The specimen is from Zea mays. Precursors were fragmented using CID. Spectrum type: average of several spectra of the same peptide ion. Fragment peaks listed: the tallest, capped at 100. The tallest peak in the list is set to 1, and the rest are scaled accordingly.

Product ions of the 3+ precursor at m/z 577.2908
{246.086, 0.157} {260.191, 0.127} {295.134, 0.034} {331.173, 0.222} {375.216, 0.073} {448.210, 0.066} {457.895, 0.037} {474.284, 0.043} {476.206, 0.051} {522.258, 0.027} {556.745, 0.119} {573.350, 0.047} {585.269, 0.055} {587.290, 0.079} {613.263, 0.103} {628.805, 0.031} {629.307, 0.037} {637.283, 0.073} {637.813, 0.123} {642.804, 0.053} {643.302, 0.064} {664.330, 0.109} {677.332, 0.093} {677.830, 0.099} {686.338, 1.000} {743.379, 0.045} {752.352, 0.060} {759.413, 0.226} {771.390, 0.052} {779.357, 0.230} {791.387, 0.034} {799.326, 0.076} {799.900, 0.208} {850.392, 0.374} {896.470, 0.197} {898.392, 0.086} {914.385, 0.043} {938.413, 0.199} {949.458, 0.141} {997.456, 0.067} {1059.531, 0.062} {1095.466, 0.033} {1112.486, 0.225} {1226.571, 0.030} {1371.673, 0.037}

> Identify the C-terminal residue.
Lysine, i.e. K.

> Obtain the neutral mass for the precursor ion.
1728.851 Da, calculated as (m/z − 1.00728) × 3.

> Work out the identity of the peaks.
246.086 b3 | 260.191 y2 | 375.216 y3 | 474.284 y4 | 476.206 internal PTNY | 573.350 y5 | 587.290 y10++ | 613.263 internal PTNYH | 637.813 y11++ | 677.332 y12-H2O++ | 677.830 y12-NH3++ | 686.338 y12++ | 759.413 y7 | 771.390 y14++ | 791.387 y15-NH3++ | 799.900 y15++ | 896.470 y8 | 1059.531 y9 | 1371.673 y12

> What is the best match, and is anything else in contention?
MGGIPTNYHGEVVDIK
Est. probability: 0.99

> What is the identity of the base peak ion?
m/z 686.338 is y12++: the last 12 residues (PTNYHGEVVDIK), charge 2+.